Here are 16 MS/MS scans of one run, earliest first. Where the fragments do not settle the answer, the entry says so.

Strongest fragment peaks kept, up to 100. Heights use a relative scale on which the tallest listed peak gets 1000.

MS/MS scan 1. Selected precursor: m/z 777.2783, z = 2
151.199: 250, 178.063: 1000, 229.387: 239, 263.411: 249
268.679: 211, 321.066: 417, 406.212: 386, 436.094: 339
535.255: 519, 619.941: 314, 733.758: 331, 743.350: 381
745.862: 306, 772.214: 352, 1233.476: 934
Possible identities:
#1 C(cam)C(cam)DMEDHAEC(cam)VK, probability 0.90
Precursor error: +0.4 ppm
Annotation: 406.212 (y(3)), 535.255 (y(4)), 743.350 (y(6)), 1233.476 (y(10)), 321.066 (b(2)), 436.094 (b(3))

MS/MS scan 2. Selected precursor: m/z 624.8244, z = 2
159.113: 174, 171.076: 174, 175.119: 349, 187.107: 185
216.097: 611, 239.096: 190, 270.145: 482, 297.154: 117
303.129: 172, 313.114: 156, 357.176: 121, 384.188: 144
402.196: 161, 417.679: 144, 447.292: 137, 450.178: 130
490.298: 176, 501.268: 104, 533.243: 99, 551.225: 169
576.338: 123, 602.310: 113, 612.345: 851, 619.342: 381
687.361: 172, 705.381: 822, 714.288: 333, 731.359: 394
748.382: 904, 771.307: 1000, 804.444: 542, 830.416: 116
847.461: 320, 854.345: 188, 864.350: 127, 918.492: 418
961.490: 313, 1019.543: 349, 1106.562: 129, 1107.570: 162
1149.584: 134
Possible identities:
#1 VSTNVEETK(carb)AK, probability 0.50
#2 VSTNVEETKAK(carb), probability 0.40
The site of the modification is ambiguous.
Source protein: Apolipoprotein A-I (APOA1, B5XBH3)
Annotation, taking the likeliest candidate: 490.298 (y(4)), 619.342 (y(5)), 748.382 (y(6)), 847.461 (y(7)), 961.490 (y(8)), 1149.584 (y(10)), 187.107 (b(2)), 402.196 (b(4)), 501.268 (b(5)), 602.310 (y(5)-NH3), 731.359 (y(6)-NH3), 830.416 (y(7)-NH3), 270.145 (b(3)-H2O), 384.188 (b(4)-H2O), 159.113 (a(2)), 303.129 (int(STN))

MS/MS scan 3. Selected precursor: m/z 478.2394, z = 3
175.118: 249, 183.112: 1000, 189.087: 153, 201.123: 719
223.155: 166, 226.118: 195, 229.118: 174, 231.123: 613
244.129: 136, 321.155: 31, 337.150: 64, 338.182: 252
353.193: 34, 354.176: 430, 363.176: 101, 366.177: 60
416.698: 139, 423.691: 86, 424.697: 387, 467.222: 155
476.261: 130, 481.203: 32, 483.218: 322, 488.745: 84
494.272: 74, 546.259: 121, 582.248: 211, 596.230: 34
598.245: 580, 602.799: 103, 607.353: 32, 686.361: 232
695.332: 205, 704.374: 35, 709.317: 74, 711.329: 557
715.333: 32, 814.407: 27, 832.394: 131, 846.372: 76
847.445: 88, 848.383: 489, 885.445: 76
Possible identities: not identified

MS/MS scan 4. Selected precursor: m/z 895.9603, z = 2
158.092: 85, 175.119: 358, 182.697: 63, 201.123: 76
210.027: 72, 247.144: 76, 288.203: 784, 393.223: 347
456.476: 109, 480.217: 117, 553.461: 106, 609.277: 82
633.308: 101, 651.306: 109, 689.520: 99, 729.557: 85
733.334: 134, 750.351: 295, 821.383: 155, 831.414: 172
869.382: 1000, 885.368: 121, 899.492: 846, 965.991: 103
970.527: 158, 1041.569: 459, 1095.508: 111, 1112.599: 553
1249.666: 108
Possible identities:
#1 LQGNEHAAAPGVAATDLR, probability 0.90
Precursor error: -0.6 ppm; Source protein: Intelectin (LOC106572192, A0A1S3MFB1)
Annotation: 175.119 (y(1)), 288.203 (y(2)), 899.492 (y(9)), 970.527 (y(10)), 1041.569 (y(11)), 1112.599 (y(12)), 1249.666 (y(13)), 750.351 (b(7)), 821.383 (b(8)), 158.092 (y(1)-NH3), 733.334 (b(7)-NH3)

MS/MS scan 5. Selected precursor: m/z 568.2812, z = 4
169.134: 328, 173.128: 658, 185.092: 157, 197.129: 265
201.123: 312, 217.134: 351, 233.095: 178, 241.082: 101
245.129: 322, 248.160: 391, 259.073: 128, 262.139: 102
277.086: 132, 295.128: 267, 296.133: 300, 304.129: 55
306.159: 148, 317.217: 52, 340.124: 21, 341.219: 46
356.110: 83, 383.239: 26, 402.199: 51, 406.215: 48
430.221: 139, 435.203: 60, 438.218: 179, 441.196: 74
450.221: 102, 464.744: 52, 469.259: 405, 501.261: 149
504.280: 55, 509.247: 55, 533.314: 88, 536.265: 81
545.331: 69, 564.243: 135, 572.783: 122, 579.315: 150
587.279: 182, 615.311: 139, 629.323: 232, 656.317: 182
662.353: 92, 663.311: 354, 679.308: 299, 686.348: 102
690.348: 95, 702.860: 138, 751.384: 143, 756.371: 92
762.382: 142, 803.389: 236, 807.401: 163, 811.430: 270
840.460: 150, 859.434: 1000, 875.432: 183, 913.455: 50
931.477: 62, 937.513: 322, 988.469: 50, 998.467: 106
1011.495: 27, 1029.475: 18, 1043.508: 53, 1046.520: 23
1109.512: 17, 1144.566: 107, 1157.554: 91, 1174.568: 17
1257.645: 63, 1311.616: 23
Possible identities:
#1 GLEEDITSIHQDKPSDQTQK at M+1, probability 0.90
Source protein: Olfactomedin-4 (si:ch211-194m7.8, A0A1S3KM81)
Annotation: 504.280 (y(4)), 803.389 (y(7)), 402.199 (y(7)^2+), 931.477 (y(8)), 1046.520 (y(9)), 1174.568 (y(10)), 1311.616 (y(11)), 656.317 (y(11)^2+), 756.371 (y(13)^2+), 1029.475 (y(9)-NH3), 1157.554 (y(10)-NH3)

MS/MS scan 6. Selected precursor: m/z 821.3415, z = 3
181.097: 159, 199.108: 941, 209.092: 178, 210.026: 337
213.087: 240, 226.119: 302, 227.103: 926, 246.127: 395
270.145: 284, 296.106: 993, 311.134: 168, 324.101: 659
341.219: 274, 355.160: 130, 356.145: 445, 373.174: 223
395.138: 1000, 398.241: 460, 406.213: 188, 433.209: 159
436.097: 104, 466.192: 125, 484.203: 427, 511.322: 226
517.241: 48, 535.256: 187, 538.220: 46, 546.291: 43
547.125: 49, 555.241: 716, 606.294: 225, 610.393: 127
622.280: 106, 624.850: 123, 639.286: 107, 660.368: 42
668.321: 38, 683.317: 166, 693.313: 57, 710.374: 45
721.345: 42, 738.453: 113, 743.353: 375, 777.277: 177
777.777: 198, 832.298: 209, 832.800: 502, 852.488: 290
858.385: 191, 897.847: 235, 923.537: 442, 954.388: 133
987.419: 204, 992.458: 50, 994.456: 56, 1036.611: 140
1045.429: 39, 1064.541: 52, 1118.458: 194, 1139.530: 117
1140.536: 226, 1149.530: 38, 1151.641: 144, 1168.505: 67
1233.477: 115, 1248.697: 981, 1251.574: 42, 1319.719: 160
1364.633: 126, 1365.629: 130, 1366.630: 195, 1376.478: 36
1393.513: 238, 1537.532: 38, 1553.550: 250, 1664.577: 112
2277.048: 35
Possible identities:
#1 (+26)-EAEQALLQC(cam)C(cam)DMEDHAEC(cam)VK, probability 0.90
Precursor error: +0.3 ppm
Annotation: 406.213 (y(3)), 535.256 (y(4)), 606.294 (y(5)), 743.353 (y(6)), 858.385 (y(7)), 987.419 (y(8)), 1118.458 (y(9)), 1233.477 (y(10)), 1393.513 (y(11)), 1553.550 (y(12)), 777.277 (y(12)^2+), 897.847 (y(14)^2+), 954.388 (y(15)^2+), 227.103 (b(2)), 356.145 (b(3)), 484.203 (b(4)), 555.241 (b(5)), 668.321 (b(6)), 517.241 (y(4)-H2O), 1376.478 (y(11)-NH3), 1664.577 (y(13)-NH3), 832.298 (y(13)-H2O^2+), 832.800 (y(13)-NH3^2+), 1045.429 (y(17)-NH3^2+), 209.092 (b(2)-H2O), 466.192 (b(4)-H2O), 538.220 (b(5)-NH3), 199.108 (a(2)), 436.097 (int(C(cam)C(cam)D)), 777.777 (y(12)^2+ isotope)

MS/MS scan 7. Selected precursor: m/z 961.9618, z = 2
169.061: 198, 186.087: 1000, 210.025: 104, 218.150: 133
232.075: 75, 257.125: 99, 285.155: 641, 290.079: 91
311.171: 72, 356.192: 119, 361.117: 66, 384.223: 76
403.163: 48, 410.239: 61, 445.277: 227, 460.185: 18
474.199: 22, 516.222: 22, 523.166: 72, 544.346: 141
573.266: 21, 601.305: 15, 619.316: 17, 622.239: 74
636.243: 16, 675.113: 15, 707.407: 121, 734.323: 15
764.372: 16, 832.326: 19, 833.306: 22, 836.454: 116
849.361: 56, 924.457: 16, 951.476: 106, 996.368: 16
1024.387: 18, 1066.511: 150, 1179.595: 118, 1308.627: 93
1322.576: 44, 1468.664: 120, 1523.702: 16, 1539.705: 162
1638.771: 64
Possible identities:
#1 GQVVAC(cam)EIDDEYVNIAK, probability 0.99
Precursor error: -0.0 ppm
Annotation: 218.150 (y(2)), 445.277 (y(4)), 544.346 (y(5)), 707.407 (y(6)), 836.454 (y(7)), 951.476 (y(8)), 1066.511 (y(9)), 1179.595 (y(10)), 1308.627 (y(11)), 1468.664 (y(12)), 1539.705 (y(13)), 1638.771 (y(14)), 186.087 (b(2)), 285.155 (b(3)), 384.223 (b(4)), 924.457 (y(16)-H2O^2+), 169.061 (b(2)-NH3), 232.075 (int(AC(cam))), 290.079 (int(C(cam)E)), 361.117 (int(AC(cam)E)), 403.163 (int(C(cam)EI)), 460.185 (int(VAC(cam)E)), 474.199 (int(AC(cam)EI)), 523.166 (int(DDEY))

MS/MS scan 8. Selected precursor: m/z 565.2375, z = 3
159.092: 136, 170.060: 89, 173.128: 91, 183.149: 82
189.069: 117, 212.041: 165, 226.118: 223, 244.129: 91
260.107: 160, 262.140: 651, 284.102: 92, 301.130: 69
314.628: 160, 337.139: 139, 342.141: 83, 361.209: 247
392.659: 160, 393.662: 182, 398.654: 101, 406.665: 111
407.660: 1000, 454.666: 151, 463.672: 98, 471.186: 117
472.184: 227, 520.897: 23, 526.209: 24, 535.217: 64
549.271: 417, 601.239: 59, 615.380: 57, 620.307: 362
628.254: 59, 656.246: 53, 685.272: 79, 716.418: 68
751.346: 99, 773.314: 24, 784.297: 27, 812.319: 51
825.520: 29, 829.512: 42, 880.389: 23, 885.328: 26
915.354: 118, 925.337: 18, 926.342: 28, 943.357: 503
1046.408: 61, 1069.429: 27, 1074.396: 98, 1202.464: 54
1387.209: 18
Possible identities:
#1 MPQASFQEMAGMVDK plus an aluminium ion in place of three protons (+23.958 Da), site not determined, probability 0.40
#2 none of these, probability 0.60
Annotation: 262.140 (y(2)), 361.209 (y(3)), 549.271 (y(5)), 620.307 (y(6)), 751.346 (y(7)), 943.357 (b(8)), 1074.396 (b(9)), 1202.464 (b(11)), 244.129 (y(2)-H2O), 925.337 (b(8)-H2O), 1046.408 (a(9)), 260.107 (int(MAG))

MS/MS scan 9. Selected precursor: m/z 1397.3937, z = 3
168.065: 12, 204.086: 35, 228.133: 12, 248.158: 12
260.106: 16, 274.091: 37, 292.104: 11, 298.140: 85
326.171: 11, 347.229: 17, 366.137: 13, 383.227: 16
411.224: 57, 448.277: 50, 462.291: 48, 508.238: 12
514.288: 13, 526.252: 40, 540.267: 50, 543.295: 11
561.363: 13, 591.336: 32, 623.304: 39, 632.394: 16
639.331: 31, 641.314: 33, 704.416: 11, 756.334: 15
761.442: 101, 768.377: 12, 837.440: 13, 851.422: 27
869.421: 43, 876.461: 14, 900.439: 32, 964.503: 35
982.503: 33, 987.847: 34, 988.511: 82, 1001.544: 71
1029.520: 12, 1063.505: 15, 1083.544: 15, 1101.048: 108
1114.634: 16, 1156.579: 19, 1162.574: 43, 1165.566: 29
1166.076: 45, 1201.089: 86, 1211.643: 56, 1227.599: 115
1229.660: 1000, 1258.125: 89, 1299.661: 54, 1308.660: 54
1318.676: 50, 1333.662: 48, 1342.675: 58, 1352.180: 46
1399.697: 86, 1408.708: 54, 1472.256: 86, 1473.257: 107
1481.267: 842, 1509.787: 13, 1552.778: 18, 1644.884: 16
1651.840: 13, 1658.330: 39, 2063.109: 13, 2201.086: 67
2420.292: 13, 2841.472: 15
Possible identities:
#1 VNQGELMLSLQRM(ox)PELTPFAQVVVYTVLPDGEAVADSR at M+1, probability 0.30
#2 VNQGELM(ox)LSLQRMPELTPFAQVVVYTVLPDGEAVADSR at M+1, probability 0.15
#3 none of these, probability 0.55
The site of the modification is ambiguous.
Annotation, taking the likeliest candidate: 1552.778 (y(28)^2+), 641.314 (b(6)), 2201.086 (b(19)), 1101.048 (b(19)^2+), 1299.661 (b(23)^2+), 623.304 (b(6)-H2O), 1472.256 (b(26)-H2O^2+), 326.171 (int(LPD))

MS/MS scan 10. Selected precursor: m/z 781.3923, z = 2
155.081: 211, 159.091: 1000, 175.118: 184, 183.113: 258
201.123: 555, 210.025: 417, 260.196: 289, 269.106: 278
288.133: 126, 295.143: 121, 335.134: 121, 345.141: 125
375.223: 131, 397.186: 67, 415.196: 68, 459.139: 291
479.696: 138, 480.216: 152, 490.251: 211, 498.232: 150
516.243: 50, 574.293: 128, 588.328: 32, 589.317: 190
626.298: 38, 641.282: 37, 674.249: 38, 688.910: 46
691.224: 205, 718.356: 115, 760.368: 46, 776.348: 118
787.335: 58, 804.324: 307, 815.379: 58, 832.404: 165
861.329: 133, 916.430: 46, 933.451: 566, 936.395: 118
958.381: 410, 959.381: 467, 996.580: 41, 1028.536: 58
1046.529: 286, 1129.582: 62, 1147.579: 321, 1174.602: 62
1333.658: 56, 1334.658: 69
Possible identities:
#1 EVWTLTNEVDDLK, probability 0.99
Precursor error: +1.9 ppm; Source protein: Leucine-rich repeat-containing protein DDB_G0290503 isoform X1 (LOC106569441, A0ABM3CUI0)
Annotation: 260.196 (y(2)), 375.223 (y(3)), 490.251 (y(4)), 589.317 (y(5)), 718.356 (y(6)), 832.404 (y(7)), 933.451 (y(8)), 1046.529 (y(9)), 1147.579 (y(10)), 574.293 (y(10)^2+), 1333.658 (y(11)), 415.196 (b(3)), 516.243 (b(4)), 815.379 (y(7)-NH3), 916.430 (y(8)-NH3), 1129.582 (y(10)-H2O), 397.186 (b(3)-H2O), 498.232 (b(4)-H2O), 201.123 (a(2)), 288.133 (int(WT)), 345.141 (int(TNE)), 159.091 (W immonium), 1334.658 (y(11) isotope)

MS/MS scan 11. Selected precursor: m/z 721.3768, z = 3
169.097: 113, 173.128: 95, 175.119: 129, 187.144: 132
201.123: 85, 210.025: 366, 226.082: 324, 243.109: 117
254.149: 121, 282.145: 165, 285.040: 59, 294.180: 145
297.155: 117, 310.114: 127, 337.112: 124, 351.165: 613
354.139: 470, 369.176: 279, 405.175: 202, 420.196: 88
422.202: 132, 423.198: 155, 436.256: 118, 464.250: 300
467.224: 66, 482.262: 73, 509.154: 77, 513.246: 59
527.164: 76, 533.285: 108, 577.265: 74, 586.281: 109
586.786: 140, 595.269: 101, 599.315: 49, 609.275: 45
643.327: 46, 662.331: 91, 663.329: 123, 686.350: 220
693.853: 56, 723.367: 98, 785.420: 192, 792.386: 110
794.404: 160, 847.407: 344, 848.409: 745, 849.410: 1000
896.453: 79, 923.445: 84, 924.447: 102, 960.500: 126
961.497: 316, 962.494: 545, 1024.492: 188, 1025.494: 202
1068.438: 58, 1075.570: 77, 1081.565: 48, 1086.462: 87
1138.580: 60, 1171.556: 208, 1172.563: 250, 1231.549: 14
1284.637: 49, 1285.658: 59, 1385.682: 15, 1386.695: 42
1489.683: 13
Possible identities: unassigned

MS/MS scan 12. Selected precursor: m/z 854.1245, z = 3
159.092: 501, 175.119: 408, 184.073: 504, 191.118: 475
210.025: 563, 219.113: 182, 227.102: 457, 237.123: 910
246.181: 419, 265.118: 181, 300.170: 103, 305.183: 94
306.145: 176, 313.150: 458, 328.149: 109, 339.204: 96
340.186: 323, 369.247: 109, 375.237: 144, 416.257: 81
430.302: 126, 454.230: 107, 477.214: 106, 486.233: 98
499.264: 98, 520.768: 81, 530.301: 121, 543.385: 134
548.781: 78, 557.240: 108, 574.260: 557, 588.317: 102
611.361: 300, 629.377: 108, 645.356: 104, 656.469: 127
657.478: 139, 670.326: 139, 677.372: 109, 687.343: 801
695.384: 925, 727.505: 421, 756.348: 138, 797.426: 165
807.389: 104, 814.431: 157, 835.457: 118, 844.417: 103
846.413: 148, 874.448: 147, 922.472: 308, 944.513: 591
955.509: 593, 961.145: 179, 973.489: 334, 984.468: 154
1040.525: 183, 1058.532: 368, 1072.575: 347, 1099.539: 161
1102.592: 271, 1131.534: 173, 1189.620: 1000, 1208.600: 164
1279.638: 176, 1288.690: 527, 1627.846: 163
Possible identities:
#1 GVKSGQFNLPEIVSFGTWHVVTR at M+2, probability 0.90
Annotation: 175.119 (y(1)), 375.237 (y(3)), 611.361 (y(5)), 797.426 (y(6)), 955.509 (y(8)), 1102.592 (y(9)), 1189.620 (y(10)), 1288.690 (y(11)), 1627.846 (y(14)), 814.431 (y(14)^2+), 687.343 (b(7)-NH3), 306.145 (int(FGT)), 340.186 (int(LPE)), 454.230 (int(NLPE)), 159.092 (W immonium)

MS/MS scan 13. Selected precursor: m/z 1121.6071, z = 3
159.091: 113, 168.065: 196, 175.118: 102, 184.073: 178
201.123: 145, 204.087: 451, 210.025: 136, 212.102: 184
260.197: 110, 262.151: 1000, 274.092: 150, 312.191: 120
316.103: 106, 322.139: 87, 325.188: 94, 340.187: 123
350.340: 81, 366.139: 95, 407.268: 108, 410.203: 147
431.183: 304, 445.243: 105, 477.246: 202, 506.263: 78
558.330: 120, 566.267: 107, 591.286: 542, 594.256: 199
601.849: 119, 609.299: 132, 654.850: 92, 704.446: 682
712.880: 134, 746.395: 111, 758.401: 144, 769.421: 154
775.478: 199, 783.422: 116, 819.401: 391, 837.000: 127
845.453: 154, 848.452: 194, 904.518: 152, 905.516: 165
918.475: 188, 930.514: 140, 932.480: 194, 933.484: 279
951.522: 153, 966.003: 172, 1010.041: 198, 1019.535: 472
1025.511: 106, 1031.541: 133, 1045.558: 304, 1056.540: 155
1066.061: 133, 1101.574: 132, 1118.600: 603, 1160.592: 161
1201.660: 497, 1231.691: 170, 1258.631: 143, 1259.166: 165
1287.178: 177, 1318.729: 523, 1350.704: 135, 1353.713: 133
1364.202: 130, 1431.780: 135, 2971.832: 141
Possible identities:
#1 SAYSSLKRPYSLAISAYALSLVDEAPSLFLK at M+2, probability 0.99
Source protein: Venom factor isoform X1 (LOC106592053, A0ABM3DZ83)
Annotation: 260.197 (y(2)), 407.268 (y(3)), 704.446 (y(6)), 775.478 (y(7)), 904.518 (y(8)), 1019.535 (y(9)), 1118.600 (y(10)), 1231.691 (y(11)), 1318.729 (y(12)), 322.139 (b(3)), 609.299 (b(6)), 1353.713 (b(12)), 712.880 (b(13)^2+), 769.421 (b(14)^2+), 848.452 (b(16)^2+), 1101.574 (y(10)-NH3), 591.286 (b(6)-H2O), 1056.540 (b(20)-H2O^2+), 445.243 (int(PSLF)), 558.330 (int(PSLFL)), 905.516 (y(8) isotope)

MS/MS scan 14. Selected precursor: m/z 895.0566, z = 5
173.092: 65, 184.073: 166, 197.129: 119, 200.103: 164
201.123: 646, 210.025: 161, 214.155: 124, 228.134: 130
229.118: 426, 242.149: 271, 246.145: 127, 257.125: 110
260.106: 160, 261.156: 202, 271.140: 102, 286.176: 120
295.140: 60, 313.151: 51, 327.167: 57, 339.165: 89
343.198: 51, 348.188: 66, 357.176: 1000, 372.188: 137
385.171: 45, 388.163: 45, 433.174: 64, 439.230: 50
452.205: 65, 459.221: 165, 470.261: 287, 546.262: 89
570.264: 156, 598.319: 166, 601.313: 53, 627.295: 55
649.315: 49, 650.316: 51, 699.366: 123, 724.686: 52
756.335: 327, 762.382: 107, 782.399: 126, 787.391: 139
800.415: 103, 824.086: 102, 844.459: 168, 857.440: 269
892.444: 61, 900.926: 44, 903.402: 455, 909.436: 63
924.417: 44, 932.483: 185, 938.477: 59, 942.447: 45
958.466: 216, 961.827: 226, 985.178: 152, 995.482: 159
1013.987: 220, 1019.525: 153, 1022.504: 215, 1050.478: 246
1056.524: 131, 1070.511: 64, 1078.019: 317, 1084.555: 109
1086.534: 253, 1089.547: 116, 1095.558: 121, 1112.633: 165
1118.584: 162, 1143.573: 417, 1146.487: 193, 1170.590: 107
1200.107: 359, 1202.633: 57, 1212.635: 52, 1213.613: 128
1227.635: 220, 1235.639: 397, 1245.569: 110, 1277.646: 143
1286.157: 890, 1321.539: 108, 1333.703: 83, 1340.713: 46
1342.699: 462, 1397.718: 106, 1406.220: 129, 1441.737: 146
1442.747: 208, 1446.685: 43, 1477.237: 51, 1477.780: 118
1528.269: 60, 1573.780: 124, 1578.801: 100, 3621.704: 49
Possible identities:
#1 DLQIQTTQQMQTTAAQITALLQ(deam)QVQDKEDEIDRVQAENK, probability 0.65
#2 none of these, probability 0.35
Annotation: 261.156 (y(2)), 844.459 (y(7)), 601.313 (y(10)^2+), 1573.780 (y(13)), 787.391 (y(13)^2+), 958.466 (y(16)^2+), 1022.504 (y(17)^2+), 1143.573 (y(19)^2+), 1200.107 (y(20)^2+), 824.086 (y(21)^3+), 1286.157 (y(22)^2+), 1342.699 (y(23)^2+), 961.827 (y(25)^3+), 1528.269 (y(27)^2+), 1578.801 (y(28)^2+), 1095.558 (y(29)^3+), 229.118 (b(2)), 357.176 (b(3)), 470.261 (b(4)), 598.319 (b(5)), 699.366 (b(6)), 800.415 (b(7)), 1056.524 (b(9)), 372.188 (y(3)-H2O), 650.316 (y(11)-NH3^2+), 1013.987 (y(17)-NH3^2+), 1078.019 (y(18)-H2O^2+), 1277.646 (y(22)-NH3^2+), 1397.718 (y(24)-H2O^2+), 339.165 (b(3)-H2O), 782.399 (b(7)-H2O), 201.123 (a(2)), 173.092 (int(TA)), 200.103 (int(AQ)), 214.155 (int(LQ-CO)), 228.134 (int(QV)), 242.149 (int(LQ)), 257.125 (int(QQ)), 260.106 (int(QM)), 271.140 (int(AAQ)), 286.176 (int(ITA)), 343.198 (int(IQT)), 388.163 (int(QQM)), 459.221 (int(QTTQ))

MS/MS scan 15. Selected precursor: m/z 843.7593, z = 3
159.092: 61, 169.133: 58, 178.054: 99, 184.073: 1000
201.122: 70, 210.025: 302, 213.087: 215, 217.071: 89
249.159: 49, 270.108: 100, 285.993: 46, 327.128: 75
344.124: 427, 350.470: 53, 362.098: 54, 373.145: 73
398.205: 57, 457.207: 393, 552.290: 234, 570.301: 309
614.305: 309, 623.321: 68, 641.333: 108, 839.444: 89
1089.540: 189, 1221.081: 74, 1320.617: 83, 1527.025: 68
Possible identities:
#1 (+26)-EGMILAFGGLPGDGVSYSSIEYLK, probability 0.40
#2 none of these, probability 0.60
Annotation: 839.444 (y(7)), 1089.540 (y(9)), 623.321 (y(11)^2+), 213.087 (b(2)), 344.124 (b(3)), 457.207 (b(4)), 570.301 (b(5)), 641.333 (b(6)), 614.305 (y(11)-H2O^2+), 552.290 (b(5)-H2O), 201.122 (int(SI)), 270.108 (int(PGD)), 327.128 (int(PGDG))

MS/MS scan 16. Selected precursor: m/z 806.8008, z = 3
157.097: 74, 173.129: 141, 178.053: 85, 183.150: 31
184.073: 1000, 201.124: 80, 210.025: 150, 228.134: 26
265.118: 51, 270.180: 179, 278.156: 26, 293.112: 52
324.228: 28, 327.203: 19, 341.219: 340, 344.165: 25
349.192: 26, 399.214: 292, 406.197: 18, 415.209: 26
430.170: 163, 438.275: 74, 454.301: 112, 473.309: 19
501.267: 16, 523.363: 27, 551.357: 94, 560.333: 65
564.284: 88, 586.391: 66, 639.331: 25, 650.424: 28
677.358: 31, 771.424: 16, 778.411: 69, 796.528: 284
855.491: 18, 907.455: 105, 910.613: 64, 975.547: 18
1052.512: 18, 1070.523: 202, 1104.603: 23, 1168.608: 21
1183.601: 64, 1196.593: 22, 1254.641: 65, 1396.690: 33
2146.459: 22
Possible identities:
#1 SLIDNLVVVEYELLPIINLVK + a sodium ion in place of a proton (+21.982 Da) (site open), probability 0.40
#2 none of these, probability 0.60
Annotation: 473.309 (y(4)), 586.391 (y(5)), 796.528 (y(7)), 201.124 (b(2)), 975.547 (b(9)), 1104.603 (b(10)), 1396.690 (b(12)), 173.129 (a(2))

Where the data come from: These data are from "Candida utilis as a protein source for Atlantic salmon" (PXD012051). Biological source: Salmo salar. Enzyme used for proteolysis: trypsin. The instrument in this experiment was Q Exactive.